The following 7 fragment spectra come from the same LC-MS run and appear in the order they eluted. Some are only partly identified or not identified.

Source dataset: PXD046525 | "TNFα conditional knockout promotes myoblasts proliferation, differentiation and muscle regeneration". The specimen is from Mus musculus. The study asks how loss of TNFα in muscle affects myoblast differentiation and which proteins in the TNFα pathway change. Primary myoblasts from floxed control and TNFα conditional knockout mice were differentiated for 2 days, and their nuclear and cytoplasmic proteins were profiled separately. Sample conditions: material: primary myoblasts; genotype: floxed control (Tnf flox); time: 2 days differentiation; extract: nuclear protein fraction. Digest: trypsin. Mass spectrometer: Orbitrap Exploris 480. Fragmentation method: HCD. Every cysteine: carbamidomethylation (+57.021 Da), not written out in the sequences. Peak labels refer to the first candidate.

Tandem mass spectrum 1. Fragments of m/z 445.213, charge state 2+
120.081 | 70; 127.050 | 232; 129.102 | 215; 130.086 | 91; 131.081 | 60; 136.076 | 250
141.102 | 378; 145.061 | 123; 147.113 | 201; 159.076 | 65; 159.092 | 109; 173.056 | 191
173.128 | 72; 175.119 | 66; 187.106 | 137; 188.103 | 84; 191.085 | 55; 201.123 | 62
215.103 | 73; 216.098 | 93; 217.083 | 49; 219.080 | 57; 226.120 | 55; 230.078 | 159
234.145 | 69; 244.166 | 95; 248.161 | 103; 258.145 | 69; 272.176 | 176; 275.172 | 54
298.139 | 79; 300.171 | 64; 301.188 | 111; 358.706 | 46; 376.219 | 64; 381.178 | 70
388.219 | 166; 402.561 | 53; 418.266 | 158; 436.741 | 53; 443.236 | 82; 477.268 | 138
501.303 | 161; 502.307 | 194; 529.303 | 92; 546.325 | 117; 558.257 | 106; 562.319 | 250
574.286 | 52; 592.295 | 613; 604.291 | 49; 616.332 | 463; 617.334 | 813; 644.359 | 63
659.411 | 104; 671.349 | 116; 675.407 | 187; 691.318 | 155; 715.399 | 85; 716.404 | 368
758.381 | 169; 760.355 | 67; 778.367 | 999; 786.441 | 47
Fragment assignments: 175.12 y1 +R | 272.18 y2 +P | 443.24 y4 +GN | 558.26 y5 +D | 671.35 y6 +L | 758.38 y7 +S | 219.08 b2 +MS | 191.09 a2
Putative IDs:
#1 MSLDGNPR | probable
Another precursor seems to contribute: GDVDISGPK/2 at m/z 444.23, with 147.11 y1 | 173.06 b2 | 244.17 y2 | 301.19 y3 | 388.22 y4 | 501.30 y5 | 616.33 y6 | 715.40 y7

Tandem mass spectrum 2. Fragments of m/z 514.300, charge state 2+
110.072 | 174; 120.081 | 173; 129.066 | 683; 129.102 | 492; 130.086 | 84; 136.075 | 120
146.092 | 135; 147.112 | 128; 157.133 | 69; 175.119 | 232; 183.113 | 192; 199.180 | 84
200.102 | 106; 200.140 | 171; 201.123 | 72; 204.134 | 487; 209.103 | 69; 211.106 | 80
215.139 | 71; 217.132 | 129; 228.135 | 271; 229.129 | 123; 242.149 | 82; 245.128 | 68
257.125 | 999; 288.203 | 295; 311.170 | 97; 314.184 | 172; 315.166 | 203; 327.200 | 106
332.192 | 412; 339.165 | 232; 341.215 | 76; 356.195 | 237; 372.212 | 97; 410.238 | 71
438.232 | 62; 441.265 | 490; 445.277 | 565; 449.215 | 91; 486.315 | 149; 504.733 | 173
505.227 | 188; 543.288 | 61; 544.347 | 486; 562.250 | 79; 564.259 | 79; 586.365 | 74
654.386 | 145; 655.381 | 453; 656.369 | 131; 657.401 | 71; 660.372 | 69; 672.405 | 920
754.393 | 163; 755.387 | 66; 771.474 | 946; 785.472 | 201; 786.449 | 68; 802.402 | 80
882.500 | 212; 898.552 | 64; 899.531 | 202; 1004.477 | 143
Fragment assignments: 147.11 y1 +K | 204.13 y2 +G | 332.19 y3 +Q | 445.28 y4 +L | 544.35 y5 +V | 672.41 y6 +Q | 771.47 y7 +V | 899.53 y8 +Q | 129.07 b2 +GA | 257.13 b3 +Q | 356.20 b4 +V | 129.10 y1-H2O | 130.09 y1-NH3 | 314.18 y3-H2O | 315.17 y3-NH3 | 655.38 y6-NH3 | 882.50 y8-NH3 | 339.17 b4-NH3 | 229.13 a3 | 200.10 internal AQ | 200.14 internal QV-CO | 228.14 internal QV | 242.15 internal LQ
Putative IDs:
#1 GAQVQVLQGK | secure

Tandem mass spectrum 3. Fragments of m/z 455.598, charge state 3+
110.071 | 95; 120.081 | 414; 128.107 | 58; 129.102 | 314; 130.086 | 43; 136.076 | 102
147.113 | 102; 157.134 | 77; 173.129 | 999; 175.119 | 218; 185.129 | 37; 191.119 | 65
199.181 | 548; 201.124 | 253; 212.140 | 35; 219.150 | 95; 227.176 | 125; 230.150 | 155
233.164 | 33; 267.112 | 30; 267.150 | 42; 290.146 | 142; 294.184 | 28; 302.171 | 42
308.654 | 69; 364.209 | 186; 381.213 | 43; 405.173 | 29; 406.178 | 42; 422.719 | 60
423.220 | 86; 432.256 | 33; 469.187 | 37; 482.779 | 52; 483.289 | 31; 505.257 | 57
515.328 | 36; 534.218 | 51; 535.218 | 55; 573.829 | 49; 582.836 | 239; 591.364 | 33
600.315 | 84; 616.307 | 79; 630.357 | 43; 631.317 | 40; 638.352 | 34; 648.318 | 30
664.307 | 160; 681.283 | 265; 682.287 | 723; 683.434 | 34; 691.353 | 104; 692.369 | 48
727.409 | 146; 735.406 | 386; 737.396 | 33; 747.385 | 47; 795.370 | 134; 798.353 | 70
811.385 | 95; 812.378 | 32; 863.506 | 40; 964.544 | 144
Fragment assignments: 147.11 y1 +K | 294.18 y2 +F | 381.21 y3 +S | 638.35 y6 +TGV | 735.41 y7 +P | 863.51 y8 +K | 432.26 y8²⁺ | 964.54 y9 +T | 482.78 y9²⁺ | 582.84 y11²⁺ +TV | 201.12 b2 +TV | 302.17 b3 +T | 129.10 y1-H2O | 130.09 y1-NH3 | 573.83 y11-H2O²⁺ | 173.13 a2 | 120.08 Imm-F
Putative IDs:
#1 TVTVTKPTGVSFK | secure

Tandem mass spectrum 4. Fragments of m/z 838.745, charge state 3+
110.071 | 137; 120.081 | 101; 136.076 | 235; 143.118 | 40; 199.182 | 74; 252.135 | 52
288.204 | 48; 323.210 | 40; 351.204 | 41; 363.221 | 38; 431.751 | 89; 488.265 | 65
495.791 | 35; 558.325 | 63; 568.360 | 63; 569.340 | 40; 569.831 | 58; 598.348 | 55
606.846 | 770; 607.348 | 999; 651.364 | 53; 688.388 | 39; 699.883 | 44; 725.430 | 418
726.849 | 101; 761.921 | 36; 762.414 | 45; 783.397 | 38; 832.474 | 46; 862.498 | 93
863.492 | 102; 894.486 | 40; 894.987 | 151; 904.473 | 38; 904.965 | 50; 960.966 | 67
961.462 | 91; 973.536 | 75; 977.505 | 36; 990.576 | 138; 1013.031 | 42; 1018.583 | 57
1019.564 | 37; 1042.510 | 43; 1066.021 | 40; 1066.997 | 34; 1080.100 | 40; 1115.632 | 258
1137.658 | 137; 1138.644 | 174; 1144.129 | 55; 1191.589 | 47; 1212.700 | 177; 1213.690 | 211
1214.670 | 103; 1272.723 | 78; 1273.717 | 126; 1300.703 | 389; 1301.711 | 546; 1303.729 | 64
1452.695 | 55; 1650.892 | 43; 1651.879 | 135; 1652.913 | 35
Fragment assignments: 1452.70 y12 | 726.85 y12²⁺ | 783.40 y13²⁺ +L | 977.51 y17²⁺ | 1013.03 y18²⁺ +A | 143.12 a2 | 120.08 Imm-F
Putative IDs:
#1 VADGM[Oxidation]AFGALLPCKECSGQLVFK | uncertain
Another precursor seems to contribute: LLQGRPPLDFYPPGVHPSGLVPR/3 at m/z 838.13, with 568.36 b5 | 725.43 y7 | 862.50 y8 | 990.58 b9 | 1018.58 y10 | 1115.63 y11 | 1300.70 b11

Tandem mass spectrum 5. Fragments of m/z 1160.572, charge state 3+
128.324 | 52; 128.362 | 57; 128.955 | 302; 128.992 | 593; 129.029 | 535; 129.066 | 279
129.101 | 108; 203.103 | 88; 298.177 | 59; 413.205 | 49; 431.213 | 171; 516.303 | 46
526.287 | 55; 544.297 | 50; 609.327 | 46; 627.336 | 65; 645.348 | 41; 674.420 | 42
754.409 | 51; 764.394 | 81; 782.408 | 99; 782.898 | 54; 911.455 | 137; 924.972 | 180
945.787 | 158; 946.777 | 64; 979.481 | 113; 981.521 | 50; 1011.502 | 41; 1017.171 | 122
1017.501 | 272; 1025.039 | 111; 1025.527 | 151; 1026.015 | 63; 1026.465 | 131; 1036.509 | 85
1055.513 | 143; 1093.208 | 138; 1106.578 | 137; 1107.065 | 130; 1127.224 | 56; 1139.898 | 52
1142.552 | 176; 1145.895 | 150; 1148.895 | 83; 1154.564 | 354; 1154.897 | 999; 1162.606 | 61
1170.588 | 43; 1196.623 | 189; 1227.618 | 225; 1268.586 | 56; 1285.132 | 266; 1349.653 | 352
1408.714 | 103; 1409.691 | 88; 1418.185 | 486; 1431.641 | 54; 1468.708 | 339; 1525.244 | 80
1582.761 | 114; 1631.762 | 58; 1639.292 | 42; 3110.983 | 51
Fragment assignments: 674.42 y6 | 1196.62 y10 | 1408.71 y12 +PD | 782.90 y13²⁺ +R | 924.97 y16²⁺ +GNL | 981.52 y17²⁺ +I | 1025.04 y18²⁺ +S | 1106.58 y19²⁺ +Y | 1170.59 y20²⁺ +Q | 1227.62 y21²⁺ +N | 1285.13 y22²⁺ +D | 1349.65 y23²⁺ +E | 1418.19 y24²⁺ +H | 1468.71 y25²⁺ +T | 1525.24 y26²⁺ +L | 1582.76 y27²⁺ +D | 1055.51 y27³⁺ | 1639.29 y28²⁺ +I | 1093.21 y28³⁺ | 203.10 b2 +TT | 431.21 b4 +ID | 544.30 b5 +L | 645.35 b6 +T | 782.41 b7 +H | 911.46 b8 +E | 1026.47 b9 +D | 1268.59 b11 +NQ | 1431.64 b12 +Y | 1631.76 b14 +SI | 1036.51 b18²⁺ | 1142.55 b20²⁺ +PD | 1409.69 y24-NH3²⁺ | 298.18 b3-H2O | 413.21 b4-H2O | 526.29 b5-H2O | 627.34 b6-H2O | 764.39 b7-H2O | 516.30 a5 | 754.41 a7 | 1154.56 parent-H2O³⁺ | 1154.90 parent-NH3³⁺
Putative IDs:
#1 TTIDLTHEDNQYSIGNLRPDTEYEVSLISR | secure

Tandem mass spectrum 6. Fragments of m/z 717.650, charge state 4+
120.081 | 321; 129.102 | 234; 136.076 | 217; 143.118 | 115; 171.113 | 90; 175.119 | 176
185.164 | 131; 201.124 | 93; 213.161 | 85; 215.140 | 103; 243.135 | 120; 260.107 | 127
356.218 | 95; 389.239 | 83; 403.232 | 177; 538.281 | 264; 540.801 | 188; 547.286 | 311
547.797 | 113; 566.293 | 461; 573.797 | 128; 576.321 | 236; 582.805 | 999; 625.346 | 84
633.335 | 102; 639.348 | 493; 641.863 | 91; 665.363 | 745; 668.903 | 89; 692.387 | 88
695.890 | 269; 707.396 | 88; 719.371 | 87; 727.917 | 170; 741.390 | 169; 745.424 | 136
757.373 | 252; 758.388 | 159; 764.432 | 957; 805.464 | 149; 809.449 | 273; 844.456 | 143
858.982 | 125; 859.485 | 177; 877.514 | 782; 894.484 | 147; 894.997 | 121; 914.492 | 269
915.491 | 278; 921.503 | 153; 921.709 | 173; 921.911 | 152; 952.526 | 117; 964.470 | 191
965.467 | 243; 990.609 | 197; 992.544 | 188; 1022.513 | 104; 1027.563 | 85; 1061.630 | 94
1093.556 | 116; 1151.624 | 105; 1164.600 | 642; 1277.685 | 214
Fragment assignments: 175.12 y1 +R | 914.49 y8 | 1027.56 y9 +L | 641.86 y12²⁺ +GVV | 727.92 y14²⁺ +TA | 809.45 y15²⁺ +Y | 858.98 y16²⁺ +V | 894.48 y17²⁺ +A | 639.35 y18³⁺ +Q | 692.39 b6 | 805.46 b7 +I | 403.23 b7²⁺ | 952.53 b8 +F | 540.80 b9²⁺ +Q | 1151.62 b10 +A | 576.32 b10²⁺ | 707.40 b12²⁺ +VY | 120.08 b2-NH3²⁺ | 136.08 Imm-Y | 859.49 y16²⁺+i | 915.49 y8+i
Putative IDs:
#1 RVHLEGIFQAVYTAGVVLPKPVGTCR | probable

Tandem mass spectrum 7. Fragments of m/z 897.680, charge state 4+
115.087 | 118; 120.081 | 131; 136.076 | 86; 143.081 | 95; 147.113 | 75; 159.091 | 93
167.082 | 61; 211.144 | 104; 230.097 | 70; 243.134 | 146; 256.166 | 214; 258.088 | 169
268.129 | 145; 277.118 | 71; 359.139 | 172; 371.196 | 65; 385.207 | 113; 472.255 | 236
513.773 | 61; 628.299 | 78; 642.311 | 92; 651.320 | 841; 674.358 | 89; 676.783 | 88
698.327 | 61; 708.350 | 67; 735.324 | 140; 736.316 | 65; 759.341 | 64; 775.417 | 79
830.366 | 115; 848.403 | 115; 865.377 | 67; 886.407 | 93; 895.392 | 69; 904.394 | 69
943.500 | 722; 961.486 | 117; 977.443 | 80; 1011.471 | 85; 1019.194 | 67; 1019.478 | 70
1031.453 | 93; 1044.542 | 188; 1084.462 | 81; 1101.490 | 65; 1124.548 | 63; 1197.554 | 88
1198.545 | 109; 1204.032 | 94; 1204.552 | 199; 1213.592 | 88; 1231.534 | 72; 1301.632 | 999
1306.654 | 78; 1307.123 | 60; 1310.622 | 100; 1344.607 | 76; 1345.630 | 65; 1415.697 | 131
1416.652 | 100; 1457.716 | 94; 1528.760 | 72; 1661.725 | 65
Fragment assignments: 147.11 y1 +K | 674.36 y5 | 775.42 y6 +T | 943.50 y8 +PA | 472.26 y8²⁺ | 1044.54 y9 +T | 1301.63 y11 +PC | 651.32 y11²⁺ | 143.08 b2 +AA | 256.17 b3 +L | 385.21 b4 +E | 628.30 b6 +QD | 759.34 b7 +M | 830.37 b8 +A | 977.44 b9 +F | 513.77 y9-H2O²⁺ | 642.31 y11-H2O²⁺ | 115.09 a2 | 211.14 internal IP | 243.13 internal LE | 359.14 internal PCT | 371.20 internal LEQ | 698.33 internal PATQHY | 120.08 Imm-F | 136.08 Imm-Y | 159.09 Imm-W
Putative IDs:
#1 AALEQDMAFWYGPHWQEIIPCTPATQHYVK | probable